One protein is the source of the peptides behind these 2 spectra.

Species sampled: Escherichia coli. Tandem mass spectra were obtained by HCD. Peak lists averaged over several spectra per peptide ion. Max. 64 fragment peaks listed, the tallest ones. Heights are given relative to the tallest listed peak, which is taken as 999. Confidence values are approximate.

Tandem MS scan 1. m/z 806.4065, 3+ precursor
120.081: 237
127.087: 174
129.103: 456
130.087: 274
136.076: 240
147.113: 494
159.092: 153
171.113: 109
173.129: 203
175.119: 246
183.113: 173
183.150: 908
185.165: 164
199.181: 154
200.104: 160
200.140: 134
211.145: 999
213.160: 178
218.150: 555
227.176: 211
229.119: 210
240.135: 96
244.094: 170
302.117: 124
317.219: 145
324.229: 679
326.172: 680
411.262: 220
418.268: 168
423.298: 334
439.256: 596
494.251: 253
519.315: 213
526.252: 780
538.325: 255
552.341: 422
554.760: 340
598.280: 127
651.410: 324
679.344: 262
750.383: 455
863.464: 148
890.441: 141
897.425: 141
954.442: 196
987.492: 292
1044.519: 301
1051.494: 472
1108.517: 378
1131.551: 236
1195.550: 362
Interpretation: IDPIIVAQDGSLSGPGM(+15.99)AC(+57.02)TTVAK (99%)
Explained peaks: 129.103 -> y1-H2O, 130.087 -> y1-NH3, 147.113 -> y1, 171.113 -> VA internal, 183.150 -> PI-CO internal, 185.165 -> IV-CO internal, 199.181 -> II-CO internal, 200.104 -> AQ internal, 200.140 -> y2-H2O, 211.145 -> PI internal, 213.160 -> IV internal, 218.150 -> y2, 227.176 -> II internal, 229.119 -> b2, 244.094 -> QD internal, 302.117 -> PGM(+15.99) internal, 317.219 -> y3, 324.229 -> PII internal, 326.172 -> b3, 411.262 -> a4, 418.268 -> y4, 423.298 -> PIIV internal, 439.256 -> b4, 494.251 -> y10-CH4SO²⁺, 519.315 -> y5, 526.252 -> y10²⁺, 552.341 -> b5, 554.760 -> y11²⁺, 598.280 -> y12²⁺, 651.410 -> b6, 679.344 -> y6, 750.383 -> y7, 890.441 -> y9-CH4SO, 897.425 -> y8, 954.442 -> y9, 987.492 -> y10-CH4SO, 1044.519 -> y11-CH4SO, 1051.494 -> y10, 1108.517 -> y11, 1131.551 -> y12-CH4SO, 1195.550 -> y12

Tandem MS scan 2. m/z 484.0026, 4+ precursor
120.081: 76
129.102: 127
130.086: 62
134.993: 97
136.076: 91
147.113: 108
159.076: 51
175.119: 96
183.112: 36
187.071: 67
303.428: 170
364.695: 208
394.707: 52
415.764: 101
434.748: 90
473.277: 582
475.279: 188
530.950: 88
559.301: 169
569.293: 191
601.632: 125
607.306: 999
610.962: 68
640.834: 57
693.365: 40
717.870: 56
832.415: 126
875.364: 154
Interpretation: INDRGPYGN(+0.98)DRVISLSR (99%)
Explained peaks: 136.076 -> imm(Y), 175.119 -> y1, 415.764 -> y7²⁺, 473.277 -> y8²⁺, 530.950 -> y14³⁺, 559.301 -> y10²⁺, 569.293 -> y15³⁺, 607.306 -> y16³⁺, 640.834 -> y11²⁺, 717.870 -> y13²⁺

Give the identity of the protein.
Endolytic peptidoglycan transglycosylase RlpA (rlpA, P10100).

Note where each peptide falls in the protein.
INDRGPYGNDRVISLSR (134-150), IDPIIVAQDGSLSGPGMACTTVAK (166-189).

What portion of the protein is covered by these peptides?
A total of 41 of 362 residues (11%).